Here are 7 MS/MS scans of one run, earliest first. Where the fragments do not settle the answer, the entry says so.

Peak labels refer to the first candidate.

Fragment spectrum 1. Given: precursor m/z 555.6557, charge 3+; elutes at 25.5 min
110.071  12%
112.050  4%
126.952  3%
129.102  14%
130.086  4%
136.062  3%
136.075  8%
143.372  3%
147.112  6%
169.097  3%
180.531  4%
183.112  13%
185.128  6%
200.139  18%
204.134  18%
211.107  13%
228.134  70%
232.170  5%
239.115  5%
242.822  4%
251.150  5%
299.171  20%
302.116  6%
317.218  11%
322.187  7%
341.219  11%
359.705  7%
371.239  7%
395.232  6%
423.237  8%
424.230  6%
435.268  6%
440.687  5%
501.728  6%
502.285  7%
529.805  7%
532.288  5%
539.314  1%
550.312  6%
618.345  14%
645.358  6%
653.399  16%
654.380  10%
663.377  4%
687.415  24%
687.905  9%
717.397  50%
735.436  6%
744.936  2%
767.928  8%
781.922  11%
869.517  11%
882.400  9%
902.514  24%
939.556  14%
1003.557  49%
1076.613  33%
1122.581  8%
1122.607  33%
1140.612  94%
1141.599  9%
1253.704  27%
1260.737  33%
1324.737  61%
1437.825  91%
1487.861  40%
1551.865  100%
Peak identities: y1 = 147.112; y2 = 204.134; y3 = 317.218; y7 = 717.397; y9 = 902.514; y10 = 1003.557; y10++ = 502.285; y11 = 1140.612; y12 = 1253.704; y13 = 1324.737; y14 = 1437.825; y15 = 1551.865; b2 = 228.134; b3 = 341.219; y1-H2O = 129.102; y1-NH3 = 130.086; y7-CH4SO = 653.399; y10-CH4SO = 939.556; y11-CH4SO = 1076.613; y11-H2O = 1122.607; y12-H2O++ = 618.345; y13-CH4SO = 1260.737; y15-CH4SO = 1487.861; y15-NH3++ = 767.928; b2-NH3 = 211.107; b4-NH3 = 395.232; a2 = 200.139; internal IA = 185.128; internal HT = 239.115; internal IH = 251.150; internal NIA = 299.171; internal PGM[Oxidation] = 302.116; internal AIH = 322.187; internal AIHT = 423.237; internal HTGK = 424.230; internal IAIH = 435.268; imm H = 110.071
First choice: INIAIHTGKPGM[Oxidation]VIGK, 0.99
Molecular formula: C74H129N21O20S | Monoisotopic mass: 1663.9443 Da | Precursor mass error: +0.6 ppm | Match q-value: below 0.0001 | From protein: Small ribosomal subunit protein uS3 (rpsC, P66552) | Residues the ladder does not order: G8-K9, P10-V13

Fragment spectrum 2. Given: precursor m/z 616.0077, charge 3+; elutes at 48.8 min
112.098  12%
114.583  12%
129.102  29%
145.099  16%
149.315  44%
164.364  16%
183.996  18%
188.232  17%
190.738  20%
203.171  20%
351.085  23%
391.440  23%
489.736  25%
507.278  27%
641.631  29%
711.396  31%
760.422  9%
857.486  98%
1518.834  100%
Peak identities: y7 = 760.422; y8 = 857.486; y13++ = 711.396; y14 = 1518.834
First choice: VDIPSYSVKPGQTISVR, 0.90
Molecular formula: C82H136N22O26 | Monoisotopic mass: 1844.9996 Da | Precursor mass error: +0.9 ppm | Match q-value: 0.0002 | From protein: Small ribosomal subunit protein uS4 (rpsD, P66562) | Residues the ladder does not order: V1-I3, S5-K9, G11-R17

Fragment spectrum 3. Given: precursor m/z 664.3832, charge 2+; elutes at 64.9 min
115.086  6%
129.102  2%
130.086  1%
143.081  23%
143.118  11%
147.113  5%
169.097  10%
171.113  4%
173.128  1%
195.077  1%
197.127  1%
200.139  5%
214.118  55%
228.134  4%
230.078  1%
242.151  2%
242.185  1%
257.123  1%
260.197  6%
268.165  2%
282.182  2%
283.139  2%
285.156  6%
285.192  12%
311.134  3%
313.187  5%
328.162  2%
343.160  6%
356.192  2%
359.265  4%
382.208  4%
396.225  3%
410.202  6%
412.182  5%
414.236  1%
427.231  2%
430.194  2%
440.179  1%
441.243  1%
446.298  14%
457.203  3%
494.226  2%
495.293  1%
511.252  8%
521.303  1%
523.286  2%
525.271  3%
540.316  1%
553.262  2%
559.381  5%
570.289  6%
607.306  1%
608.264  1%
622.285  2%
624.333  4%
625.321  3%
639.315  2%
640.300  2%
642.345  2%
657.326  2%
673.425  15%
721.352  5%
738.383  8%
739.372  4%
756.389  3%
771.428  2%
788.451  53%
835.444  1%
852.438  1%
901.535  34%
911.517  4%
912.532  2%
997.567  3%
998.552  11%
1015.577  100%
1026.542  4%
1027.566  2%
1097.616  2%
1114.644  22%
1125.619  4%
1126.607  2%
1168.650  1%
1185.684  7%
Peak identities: y1 = 147.113; y9 = 1015.577; y10 = 1114.644; b2 = 214.118; b3 = 313.187; b6 = 642.345; y1-H2O = 129.102; y1-NH3 = 130.086; y5-H2O = 540.316; y8-NH3 = 911.517; y9-H2O = 997.567; y9-NH3 = 998.552; y10-NH3 = 1097.616; b4-H2O = 382.208; b5-H2O = 511.252; b6-H2O = 624.333; b6-NH3 = 625.321; a3 = 285.192; internal PV = 197.127; internal VQ-CO = 200.139; internal VQ = 228.134; internal LK = 242.185; internal NVSE = 430.194
First choice: VNVSELKPVQSK, 0.90
Molecular formula: C58H102N16O19 | Monoisotopic mass: 1326.7507 Da | Precursor mass error: +0.9 ppm | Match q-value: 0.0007 | Residues the ladder does not order: V1-N2, S4-L6, K7-S11

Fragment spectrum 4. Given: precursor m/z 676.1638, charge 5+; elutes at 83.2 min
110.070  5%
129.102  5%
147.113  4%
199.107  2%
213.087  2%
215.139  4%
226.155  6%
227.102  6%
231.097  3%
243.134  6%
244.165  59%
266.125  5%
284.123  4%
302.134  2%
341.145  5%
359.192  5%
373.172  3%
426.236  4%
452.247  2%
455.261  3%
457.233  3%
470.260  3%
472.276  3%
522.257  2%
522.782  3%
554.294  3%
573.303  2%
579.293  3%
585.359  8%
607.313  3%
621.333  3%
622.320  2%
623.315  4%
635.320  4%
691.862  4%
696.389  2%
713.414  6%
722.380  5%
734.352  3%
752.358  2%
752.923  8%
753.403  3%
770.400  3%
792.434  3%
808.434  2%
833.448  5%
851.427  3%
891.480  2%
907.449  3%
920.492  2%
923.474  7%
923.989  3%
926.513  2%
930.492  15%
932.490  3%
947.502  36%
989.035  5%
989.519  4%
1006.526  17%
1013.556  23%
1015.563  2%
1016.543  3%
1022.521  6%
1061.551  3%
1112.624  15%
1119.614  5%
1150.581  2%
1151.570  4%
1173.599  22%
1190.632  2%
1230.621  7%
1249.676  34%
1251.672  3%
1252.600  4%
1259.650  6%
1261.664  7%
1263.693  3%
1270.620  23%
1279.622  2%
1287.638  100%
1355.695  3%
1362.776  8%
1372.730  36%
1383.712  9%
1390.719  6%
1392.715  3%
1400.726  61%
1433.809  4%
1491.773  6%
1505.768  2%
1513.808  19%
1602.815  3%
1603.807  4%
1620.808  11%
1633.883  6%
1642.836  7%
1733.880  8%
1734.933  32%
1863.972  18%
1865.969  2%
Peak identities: y1 = 147.113; y2 = 244.165; y3 = 359.192; y4 = 472.276; y5 = 585.359; y6 = 713.414; y9 = 1013.556; y10 = 1112.624; y11 = 1249.676; y12 = 1362.776; y13 = 1433.809; y14++ = 752.923; y15 = 1633.883; y16 = 1734.933; y17 = 1863.972; y17++ = 932.490; y18++ = 989.035; b2 = 266.125; b8 = 947.502; b9++ = 522.782; b10 = 1173.599; b11 = 1230.621; b12 = 1287.638; b13 = 1400.726; b14 = 1513.808; b15 = 1642.836; y1-H2O = 129.102; y2-H2O = 226.155; y6-NH3 = 696.389; y8-NH3++ = 455.261; y15-H2O++ = 808.434; y17-H2O++ = 923.474; y17-NH3++ = 923.989; b12-NH3 = 1270.620; b12-H2O++ = 635.320; b13-NH3 = 1383.712; b13-H2O++ = 691.862; a12 = 1259.650; a13 = 1372.730; internal PT = 199.107; internal DP = 213.087; internal LE-CO = 215.139; internal PE = 227.102; internal ET = 231.097; internal LE = 243.134; internal PEG = 284.123; internal TEA = 302.134; internal NPE = 341.145; internal TEAA = 373.172; internal QLLD = 470.260; internal PTQLN = 554.294; imm H = 110.070
First choice: HQKPTQLNPEGGILETEAAIHVSNVQLLDPK, 0.99
Molecular formula: C148H242N42O48 | Monoisotopic mass: 3375.7787 Da | Precursor mass error: +1.2 ppm | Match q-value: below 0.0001 | From protein: Large ribosomal subunit protein uL24 (rplX, P60734) | Residues the ladder does not order: H1-Q2, K3-N8, S23-V25

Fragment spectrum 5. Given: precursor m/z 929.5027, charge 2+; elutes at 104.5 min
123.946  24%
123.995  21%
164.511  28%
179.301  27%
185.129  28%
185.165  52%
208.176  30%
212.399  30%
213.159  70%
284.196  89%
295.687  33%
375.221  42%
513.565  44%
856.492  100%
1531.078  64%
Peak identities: y3 = 375.221; y8 = 856.492; b2 = 213.159; b3 = 284.196; a2 = 185.165; internal IA = 185.129
First choice: VIAIDGFGASAPGDLVVEK, 0.60

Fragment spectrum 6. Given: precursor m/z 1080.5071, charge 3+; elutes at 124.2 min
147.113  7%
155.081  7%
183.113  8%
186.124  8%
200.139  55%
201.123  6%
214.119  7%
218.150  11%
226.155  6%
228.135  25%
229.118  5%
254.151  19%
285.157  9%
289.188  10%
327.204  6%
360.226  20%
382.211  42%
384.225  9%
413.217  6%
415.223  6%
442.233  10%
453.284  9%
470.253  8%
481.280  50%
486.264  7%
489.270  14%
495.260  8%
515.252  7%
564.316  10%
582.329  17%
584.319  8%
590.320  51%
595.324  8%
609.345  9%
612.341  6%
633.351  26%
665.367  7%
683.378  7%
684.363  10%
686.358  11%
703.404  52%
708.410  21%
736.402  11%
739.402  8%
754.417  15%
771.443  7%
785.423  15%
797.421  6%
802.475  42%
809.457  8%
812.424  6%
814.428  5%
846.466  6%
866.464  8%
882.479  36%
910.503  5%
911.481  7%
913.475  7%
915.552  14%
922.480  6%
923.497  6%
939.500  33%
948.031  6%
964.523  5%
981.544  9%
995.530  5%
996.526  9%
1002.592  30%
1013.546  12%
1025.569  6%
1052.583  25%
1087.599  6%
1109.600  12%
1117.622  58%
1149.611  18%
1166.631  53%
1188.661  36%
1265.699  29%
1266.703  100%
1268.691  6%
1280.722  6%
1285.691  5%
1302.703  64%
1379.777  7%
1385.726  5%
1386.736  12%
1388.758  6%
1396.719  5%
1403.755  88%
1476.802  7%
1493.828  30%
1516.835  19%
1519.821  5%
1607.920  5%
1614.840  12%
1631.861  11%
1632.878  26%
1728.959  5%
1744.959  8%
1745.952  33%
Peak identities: y1 = 147.113; y2 = 218.150; y8 = 846.466; y11 = 1087.599; y13 = 1302.703; y2-H2O = 200.139; y2-NH3 = 201.123; y8-NH3++ = 415.223; y10-NH3 = 1013.546
First choice: GDEQYIFGDC[Carbamidomethyl]AINPELDSQGLAEIAVESAK, 0.60

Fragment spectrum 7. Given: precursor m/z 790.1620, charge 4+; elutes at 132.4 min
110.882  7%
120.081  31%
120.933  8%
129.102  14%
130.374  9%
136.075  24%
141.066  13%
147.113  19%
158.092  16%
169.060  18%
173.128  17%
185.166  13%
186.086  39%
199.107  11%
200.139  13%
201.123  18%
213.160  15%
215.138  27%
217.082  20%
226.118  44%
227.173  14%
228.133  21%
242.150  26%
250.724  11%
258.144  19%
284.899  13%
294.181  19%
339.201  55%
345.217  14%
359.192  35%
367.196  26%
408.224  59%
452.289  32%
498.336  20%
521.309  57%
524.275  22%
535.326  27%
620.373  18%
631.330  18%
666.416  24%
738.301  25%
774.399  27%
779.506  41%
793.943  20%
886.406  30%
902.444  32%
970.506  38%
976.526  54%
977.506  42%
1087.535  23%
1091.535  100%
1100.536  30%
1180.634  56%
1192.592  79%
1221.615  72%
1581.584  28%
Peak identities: y1 = 147.113; y2 = 294.181; y3 = 408.224; y4 = 521.309; y5 = 620.373; y9 = 976.526; y10 = 1091.535; y11 = 1192.592; b2 = 186.086; b5 = 524.275; y1-H2O = 129.102; y7-NH3 = 774.399; b2-NH3 = 169.060; a2 = 158.092; internal PQI = 339.201; internal PQIL = 452.289; internal PQILTL = 666.416; imm F = 120.081
First choice: ANPQILTLLLQVM[Oxidation]DDGNLTDGQGNVINFK, 0.90
Molecular formula: C137H225N37O46S | Monoisotopic mass: 3156.6125 Da | Precursor mass error: +2.0 ppm | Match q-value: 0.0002 | From protein: ATP-dependent Clp protease ATP-binding subunit ClpL (clpL, Q99R88) | Residues the ladder does not order: A1-N2, P3-I5, L6-L18, G21-N24

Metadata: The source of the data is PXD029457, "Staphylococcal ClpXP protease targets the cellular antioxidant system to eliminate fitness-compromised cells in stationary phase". Sampled organism(s): Staphylococcus aureus. The digest was prepared with trypsin. The instrument was Orbitrap Fusion Lumos.